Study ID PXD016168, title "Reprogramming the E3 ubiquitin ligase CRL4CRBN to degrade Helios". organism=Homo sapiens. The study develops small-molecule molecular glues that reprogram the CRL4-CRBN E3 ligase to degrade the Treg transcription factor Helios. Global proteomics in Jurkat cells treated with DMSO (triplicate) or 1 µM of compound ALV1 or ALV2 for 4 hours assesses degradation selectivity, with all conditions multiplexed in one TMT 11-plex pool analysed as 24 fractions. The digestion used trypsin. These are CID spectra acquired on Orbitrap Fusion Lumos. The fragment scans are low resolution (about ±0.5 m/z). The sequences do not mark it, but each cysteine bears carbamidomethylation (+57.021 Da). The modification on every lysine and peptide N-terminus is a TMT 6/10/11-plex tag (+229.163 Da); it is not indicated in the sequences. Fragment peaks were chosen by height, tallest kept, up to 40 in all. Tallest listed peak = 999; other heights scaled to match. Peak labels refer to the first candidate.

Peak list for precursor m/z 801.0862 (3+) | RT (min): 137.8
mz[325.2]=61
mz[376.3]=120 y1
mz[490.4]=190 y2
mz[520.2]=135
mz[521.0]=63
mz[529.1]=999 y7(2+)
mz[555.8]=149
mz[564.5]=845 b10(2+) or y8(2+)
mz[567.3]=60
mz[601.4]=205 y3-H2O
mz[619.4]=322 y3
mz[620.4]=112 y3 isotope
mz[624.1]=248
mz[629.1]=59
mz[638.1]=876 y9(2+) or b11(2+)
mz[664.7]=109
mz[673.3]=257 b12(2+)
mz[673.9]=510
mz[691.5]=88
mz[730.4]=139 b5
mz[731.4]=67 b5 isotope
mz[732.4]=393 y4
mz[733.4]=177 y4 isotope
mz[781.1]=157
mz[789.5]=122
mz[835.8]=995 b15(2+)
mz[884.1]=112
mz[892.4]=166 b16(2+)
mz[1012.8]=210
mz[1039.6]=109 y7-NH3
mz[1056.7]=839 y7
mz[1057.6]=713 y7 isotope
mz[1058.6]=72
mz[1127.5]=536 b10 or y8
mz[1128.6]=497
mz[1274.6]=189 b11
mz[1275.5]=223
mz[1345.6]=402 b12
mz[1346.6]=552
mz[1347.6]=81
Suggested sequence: DATNVGD(-h2o)EGGFAPNILENK (0.55); or D(-h2o)ATNVGDEGGFAPNILENK (0.05); or DATNVGDE(-h2o)GGFAPNILENK (0.05); or DAT(-h2o)NVGDEGGFAPNILENK (0.05)
The fragments leave the site open.